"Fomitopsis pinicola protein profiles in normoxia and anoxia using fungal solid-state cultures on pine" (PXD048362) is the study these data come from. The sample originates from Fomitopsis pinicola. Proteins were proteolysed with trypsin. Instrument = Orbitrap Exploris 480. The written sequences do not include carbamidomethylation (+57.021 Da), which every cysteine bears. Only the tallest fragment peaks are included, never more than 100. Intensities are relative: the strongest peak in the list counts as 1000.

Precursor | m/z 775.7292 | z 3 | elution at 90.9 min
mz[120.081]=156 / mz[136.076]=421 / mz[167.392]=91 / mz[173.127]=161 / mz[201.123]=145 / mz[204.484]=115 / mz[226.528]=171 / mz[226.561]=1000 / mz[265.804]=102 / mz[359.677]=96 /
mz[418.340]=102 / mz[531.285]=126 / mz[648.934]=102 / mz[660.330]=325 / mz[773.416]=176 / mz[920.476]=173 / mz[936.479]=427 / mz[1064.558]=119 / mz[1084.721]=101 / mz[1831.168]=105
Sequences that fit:
#1 VTGGTLDYLINNGAYIELENR: 90%
Calculated monoisotopic mass: 2324.1648 Da
Precursor mass error: +0.4 ppm
Backbone bonds with an ion: 6 of 20
Neutral mass: 2324.166 Da
Assignments: 531.285 y4; 660.330 y5; 773.416 y6; 936.479 y7; 201.123 b2; 920.476 b9; 173.127 a2; 136.076 imm Y